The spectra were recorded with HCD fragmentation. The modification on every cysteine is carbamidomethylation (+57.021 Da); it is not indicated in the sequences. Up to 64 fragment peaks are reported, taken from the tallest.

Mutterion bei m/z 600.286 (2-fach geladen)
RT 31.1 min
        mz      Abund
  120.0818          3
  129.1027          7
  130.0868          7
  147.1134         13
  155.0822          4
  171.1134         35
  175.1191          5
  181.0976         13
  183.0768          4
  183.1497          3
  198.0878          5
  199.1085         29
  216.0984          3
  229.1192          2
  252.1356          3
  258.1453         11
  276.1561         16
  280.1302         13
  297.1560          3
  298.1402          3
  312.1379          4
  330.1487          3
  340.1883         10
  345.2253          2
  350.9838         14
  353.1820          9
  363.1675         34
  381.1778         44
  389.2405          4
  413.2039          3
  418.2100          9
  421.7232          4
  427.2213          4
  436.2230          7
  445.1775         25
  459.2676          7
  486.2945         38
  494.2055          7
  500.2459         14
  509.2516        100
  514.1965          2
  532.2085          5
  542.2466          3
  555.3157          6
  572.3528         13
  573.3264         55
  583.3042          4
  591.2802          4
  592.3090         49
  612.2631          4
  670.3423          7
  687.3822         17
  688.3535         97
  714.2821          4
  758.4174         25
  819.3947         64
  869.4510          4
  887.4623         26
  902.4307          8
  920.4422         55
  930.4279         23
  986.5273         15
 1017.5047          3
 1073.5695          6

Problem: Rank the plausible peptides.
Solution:
  (pyro)-QAPTMDSPLEK, 0.99

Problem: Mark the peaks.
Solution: y9++ (509.25); y6 (688.35); y7 (819.39); y5 (573.33); y8 (920.44); b4 (381.18); y4 (486.29); PT-CO internal (171.11); b4-H2O (363.17); PT internal (199.11); PTMD internal (445.18); y2 (276.16); y9-H2O++ (500.25); b3 (280.13); y1 (147.11); PT-H2O internal (181.10); y2-H2O (258.15); PLE internal (340.19); a4 (353.18); y8-H2O (902.43); b5-H2O (494.21); y1-H2O (129.10); y6-H2O (670.34); y1-NH3 (130.09); y5-H2O (555.32); PTMDS internal (532.21); a2 (155.08); b2 (183.08); PTM-H2O internal (312.14); b7 (714.28); precursor-H2O++ (591.28); SPLE internal (427.22); y3 (389.24); y9 (1017.50); PTM internal (330.15); DSPL internal (413.20); a3 (252.14)